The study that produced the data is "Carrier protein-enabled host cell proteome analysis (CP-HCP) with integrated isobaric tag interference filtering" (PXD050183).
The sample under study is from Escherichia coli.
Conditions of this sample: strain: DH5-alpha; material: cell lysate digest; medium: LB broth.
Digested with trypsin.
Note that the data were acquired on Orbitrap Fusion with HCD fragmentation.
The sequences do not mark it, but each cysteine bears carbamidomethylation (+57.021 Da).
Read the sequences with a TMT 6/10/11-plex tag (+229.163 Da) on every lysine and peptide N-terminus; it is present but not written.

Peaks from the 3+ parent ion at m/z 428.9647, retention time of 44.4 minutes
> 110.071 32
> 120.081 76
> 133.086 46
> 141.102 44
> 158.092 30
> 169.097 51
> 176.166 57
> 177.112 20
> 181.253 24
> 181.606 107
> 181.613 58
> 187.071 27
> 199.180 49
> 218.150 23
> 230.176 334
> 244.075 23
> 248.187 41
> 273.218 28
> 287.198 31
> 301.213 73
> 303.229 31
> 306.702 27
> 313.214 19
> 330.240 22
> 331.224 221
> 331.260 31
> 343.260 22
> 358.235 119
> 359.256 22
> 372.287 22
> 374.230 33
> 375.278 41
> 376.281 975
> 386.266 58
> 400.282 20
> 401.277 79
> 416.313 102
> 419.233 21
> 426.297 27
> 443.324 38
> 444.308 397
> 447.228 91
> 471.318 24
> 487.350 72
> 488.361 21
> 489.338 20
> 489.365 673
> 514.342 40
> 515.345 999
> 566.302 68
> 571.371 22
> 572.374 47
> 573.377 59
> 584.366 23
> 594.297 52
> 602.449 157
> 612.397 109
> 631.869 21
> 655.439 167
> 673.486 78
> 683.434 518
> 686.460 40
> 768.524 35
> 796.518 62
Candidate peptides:
* TIAPALLK: very strong, 99%
Elemental formula: C55[13C]8H111N11[15N]2O14
Monoisotopic mass: 1283.8583 Da
Share of listed intensity explained: 69%
Bonds covered: 7 of 7
Protein's organism: Escherichia coli
Termini: one end was not made by the enzyme
Order taken from the database: none
Peak identities: 141.102 internal-AP-CO, 169.097 internal-AP, 303.229 a1, 331.224 b1, 359.256 y1-NH3, 376.281 y1, 416.313 a2, 426.297 b2-H2O, 444.308 b2, 487.350 a3, 489.365 y2, 515.345 b3, 602.449 y3, 612.397 b4, 655.439 a5, 673.486 y4, 683.434 b5, 768.524 a6, 796.518 b6